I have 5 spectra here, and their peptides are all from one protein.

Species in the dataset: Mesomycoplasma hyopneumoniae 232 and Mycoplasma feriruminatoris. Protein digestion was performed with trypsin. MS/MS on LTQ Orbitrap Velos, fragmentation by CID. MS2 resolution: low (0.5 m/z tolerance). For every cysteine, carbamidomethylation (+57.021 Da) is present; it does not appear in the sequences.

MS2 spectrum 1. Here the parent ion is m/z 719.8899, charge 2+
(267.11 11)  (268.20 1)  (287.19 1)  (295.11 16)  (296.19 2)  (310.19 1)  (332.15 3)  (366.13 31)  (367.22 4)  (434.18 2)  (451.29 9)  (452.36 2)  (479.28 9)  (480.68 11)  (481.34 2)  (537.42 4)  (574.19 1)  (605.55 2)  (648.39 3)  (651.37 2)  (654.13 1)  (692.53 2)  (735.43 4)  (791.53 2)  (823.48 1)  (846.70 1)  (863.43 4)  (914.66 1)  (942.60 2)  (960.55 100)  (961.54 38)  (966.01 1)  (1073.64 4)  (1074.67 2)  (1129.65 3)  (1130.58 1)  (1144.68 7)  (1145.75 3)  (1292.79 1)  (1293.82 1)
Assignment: FFALPQSPQIYK, almost certain
Ion assignments:
  310.19 y(2)
  648.39 y(5)
  735.43 y(6)
  863.43 y(7)
  960.55 y(8)
  480.68 y(8)^2
  1073.64 y(9)
  537.42 y(9)^2
  1144.68 y(10)
  295.11 b(2)
  366.13 b(3)
  479.28 b(4)
  1129.65 b(10)
  267.11 a(2)
  451.29 a(4)
  367.22 b(3) isotope
  961.54 y(8) isotope
  1074.67 y(9) isotope
  1130.58 b(10) isotope
  1145.75 y(10) isotope

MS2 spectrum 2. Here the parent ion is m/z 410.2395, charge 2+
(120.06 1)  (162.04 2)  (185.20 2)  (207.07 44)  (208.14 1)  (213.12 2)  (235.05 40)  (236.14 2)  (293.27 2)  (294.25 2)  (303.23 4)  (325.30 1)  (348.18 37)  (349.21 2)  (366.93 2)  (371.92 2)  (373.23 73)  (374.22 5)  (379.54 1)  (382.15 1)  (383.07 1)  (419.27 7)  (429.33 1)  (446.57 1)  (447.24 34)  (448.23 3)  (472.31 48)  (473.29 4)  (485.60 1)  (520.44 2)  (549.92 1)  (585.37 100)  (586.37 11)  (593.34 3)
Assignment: SFLVPTR, almost certain
Ion assignments:
  373.23 y(3)
  472.31 y(4)
  585.37 y(5)
  293.27 y(5)^2
  366.93 y(6)^2
  235.05 b(2)
  348.18 b(3)
  447.24 b(4)
  207.07 a(2)
  419.27 a(4)
  374.22 y(3) isotope
  448.23 b(4) isotope
  473.29 y(4) isotope
  586.37 y(5) isotope

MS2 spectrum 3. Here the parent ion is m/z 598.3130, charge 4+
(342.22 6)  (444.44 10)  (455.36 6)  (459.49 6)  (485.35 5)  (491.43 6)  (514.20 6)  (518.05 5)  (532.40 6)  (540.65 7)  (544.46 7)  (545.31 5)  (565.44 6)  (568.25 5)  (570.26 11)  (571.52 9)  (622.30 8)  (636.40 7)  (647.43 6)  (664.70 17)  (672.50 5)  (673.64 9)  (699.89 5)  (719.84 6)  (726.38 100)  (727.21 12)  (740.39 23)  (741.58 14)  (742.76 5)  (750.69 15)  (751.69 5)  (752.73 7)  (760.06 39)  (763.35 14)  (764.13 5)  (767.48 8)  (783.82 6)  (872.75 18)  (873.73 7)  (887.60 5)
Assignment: LTSAHHPFTAPTLESQQFLHK, almost certain
Ion assignments:
  544.46 y(4)
  672.50 y(5)
  887.60 y(7)
  444.44 y(7)^2
  664.70 y(11)^2
  699.89 y(12)^2
  750.69 y(13)^2
  872.75 y(15)^2
  673.64 y(17)^3
  760.06 y(20)^3
  647.43 b(6)
  532.40 b(10)^2
  726.38 y(19)^3 or b(7)-18

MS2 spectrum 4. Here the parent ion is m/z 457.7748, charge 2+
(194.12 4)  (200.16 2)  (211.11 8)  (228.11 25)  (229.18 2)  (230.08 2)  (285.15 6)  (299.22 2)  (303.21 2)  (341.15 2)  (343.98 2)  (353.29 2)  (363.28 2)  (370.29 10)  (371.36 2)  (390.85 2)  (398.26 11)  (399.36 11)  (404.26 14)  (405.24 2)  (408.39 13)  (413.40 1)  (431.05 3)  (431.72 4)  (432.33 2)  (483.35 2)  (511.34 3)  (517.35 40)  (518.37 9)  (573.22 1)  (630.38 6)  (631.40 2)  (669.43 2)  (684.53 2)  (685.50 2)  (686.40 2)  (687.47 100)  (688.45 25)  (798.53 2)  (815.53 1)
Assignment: VQGILTQR, almost certain
Ion assignments:
  303.21 y(2)
  404.26 y(3)
  517.35 y(4)
  630.38 y(5)
  687.47 y(6)
  408.39 y(7)^2
  228.11 b(2)
  398.26 b(4)
  511.34 b(5)
  669.43 y(6)-18
  211.11 b(2)-17
  370.29 a(4)
  405.24 y(3) isotope
  518.37 y(4) isotope
  631.40 y(5) isotope
  688.45 y(6) isotope

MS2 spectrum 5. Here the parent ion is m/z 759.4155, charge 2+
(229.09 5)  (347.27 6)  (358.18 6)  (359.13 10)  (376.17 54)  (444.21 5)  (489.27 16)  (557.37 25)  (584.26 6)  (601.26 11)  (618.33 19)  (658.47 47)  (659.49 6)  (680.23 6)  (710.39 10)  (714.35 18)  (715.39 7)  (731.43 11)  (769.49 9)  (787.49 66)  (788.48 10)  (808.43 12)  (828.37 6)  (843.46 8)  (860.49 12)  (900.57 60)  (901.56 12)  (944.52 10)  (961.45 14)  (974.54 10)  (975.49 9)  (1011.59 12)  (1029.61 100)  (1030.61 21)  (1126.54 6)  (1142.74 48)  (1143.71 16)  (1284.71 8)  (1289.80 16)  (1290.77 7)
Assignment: NNFIEIETPILSK, almost certain
Ion assignments:
  347.27 y(3)
  557.37 y(5)
  658.47 y(6)
  787.49 y(7)
  900.57 y(8)
  1029.61 y(9)
  1142.74 y(10)
  1289.80 y(11)
  229.09 b(2)
  376.17 b(3)
  489.27 b(4)
  618.33 b(5)
  731.43 b(6)
  860.49 b(7)
  961.45 b(8)
  1284.71 b(11)
  769.49 y(7)-18
  1011.59 y(9)-18
  358.18 b(3)-18
  359.13 b(3)-17
  601.26 b(5)-17
  714.35 b(6)-17
  843.46 b(7)-17
  944.52 b(8)-17
  659.49 y(6) isotope
  715.39 b(6)-17 isotope
  788.48 y(7) isotope
  901.56 y(8) isotope
  1030.61 y(9) isotope
  1143.71 y(10) isotope
  1290.77 y(11) isotope

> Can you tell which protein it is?
Aspartate--tRNA ligase (aspS, Q601R4, Mesomycoplasma hyopneumoniae).

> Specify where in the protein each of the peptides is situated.
VQGILTQR (66-73), NNFIEIETPILSK (150-162), SFLVPTR (170-176), FFALPQSPQIYK (181-192), LTSAHHPFTAPTLESQQFLHK (426-446).

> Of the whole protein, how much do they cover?
11% coverage, from 61 of 569 residues.